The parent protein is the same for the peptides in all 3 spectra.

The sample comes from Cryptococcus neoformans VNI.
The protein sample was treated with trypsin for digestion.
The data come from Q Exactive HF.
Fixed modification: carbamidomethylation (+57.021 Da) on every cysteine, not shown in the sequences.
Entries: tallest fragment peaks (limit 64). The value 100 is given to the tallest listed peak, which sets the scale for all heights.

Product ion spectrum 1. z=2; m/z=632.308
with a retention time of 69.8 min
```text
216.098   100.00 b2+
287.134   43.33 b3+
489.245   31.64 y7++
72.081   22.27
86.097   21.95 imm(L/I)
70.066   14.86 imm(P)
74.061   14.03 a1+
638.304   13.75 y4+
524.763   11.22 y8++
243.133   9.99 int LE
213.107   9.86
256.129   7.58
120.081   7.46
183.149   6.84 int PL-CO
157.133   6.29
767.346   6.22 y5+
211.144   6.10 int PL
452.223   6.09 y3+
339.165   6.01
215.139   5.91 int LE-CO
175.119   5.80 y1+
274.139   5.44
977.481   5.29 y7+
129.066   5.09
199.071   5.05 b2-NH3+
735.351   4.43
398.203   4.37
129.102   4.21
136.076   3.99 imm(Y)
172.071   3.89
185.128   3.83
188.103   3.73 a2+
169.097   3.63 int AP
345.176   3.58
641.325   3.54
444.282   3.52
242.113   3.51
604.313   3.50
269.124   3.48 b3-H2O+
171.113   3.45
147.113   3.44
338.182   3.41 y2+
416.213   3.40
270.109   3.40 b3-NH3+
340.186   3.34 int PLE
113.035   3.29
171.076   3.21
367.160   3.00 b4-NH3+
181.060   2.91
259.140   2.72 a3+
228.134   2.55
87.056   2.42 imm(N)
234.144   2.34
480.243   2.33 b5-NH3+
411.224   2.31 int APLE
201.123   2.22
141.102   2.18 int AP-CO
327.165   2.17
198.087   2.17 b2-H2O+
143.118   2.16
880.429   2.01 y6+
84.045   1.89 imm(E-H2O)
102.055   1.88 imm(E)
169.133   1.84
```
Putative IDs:
1) TNAPLEWNYR (0.99)

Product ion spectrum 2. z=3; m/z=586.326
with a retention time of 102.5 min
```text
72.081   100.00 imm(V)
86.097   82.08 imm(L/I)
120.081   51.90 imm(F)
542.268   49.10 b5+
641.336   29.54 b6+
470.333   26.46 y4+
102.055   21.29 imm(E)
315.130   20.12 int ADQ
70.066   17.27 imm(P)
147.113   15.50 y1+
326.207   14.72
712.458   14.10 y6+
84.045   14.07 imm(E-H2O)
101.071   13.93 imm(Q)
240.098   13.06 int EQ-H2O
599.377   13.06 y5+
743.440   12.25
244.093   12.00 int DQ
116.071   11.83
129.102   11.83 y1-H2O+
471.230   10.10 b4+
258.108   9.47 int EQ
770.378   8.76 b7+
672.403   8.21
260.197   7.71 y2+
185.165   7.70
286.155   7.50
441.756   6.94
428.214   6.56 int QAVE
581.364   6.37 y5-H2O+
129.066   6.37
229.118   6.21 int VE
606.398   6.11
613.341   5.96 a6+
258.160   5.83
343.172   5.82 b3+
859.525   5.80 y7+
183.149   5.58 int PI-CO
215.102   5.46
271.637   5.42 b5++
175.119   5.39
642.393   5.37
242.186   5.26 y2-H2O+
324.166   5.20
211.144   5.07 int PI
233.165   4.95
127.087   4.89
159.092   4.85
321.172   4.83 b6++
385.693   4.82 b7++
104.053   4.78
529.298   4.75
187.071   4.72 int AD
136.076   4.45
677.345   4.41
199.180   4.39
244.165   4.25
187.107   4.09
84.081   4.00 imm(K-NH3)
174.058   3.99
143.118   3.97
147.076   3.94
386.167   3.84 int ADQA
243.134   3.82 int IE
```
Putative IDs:
1) RADQAVEQFIEPILK (0.99)

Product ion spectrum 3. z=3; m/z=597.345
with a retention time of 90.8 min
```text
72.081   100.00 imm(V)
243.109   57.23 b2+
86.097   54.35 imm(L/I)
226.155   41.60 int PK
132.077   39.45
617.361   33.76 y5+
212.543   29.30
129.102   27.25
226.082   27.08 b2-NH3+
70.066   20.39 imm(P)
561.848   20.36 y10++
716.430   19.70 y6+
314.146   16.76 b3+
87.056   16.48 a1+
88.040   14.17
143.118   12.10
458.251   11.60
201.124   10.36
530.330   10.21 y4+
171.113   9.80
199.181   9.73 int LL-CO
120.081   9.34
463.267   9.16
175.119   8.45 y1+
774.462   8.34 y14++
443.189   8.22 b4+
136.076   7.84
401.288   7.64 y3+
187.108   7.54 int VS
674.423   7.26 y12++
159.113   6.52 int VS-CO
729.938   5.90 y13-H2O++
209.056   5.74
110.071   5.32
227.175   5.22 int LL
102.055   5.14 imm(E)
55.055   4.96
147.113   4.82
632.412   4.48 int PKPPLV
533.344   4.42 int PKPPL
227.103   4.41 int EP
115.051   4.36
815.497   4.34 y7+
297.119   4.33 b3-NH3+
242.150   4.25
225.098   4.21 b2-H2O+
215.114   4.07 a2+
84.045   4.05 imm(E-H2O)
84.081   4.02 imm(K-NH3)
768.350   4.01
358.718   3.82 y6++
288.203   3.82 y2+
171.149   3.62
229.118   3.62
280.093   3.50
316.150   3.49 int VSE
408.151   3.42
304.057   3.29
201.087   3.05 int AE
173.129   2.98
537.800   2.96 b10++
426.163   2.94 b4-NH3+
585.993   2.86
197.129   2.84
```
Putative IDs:
1) NQAEPKPPLVVSELLR (0.99)

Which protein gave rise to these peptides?
Phosphoglycerate mutase (CNAG_07547, J9VHZ8).

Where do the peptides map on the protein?
NQAEPKPPLVVSELLR (87-102), RADQAVEQFIEPILK (142-156), TNAPLEWNYR (190-199).

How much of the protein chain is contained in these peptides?
14% of the sequence (41 out of 300 residues).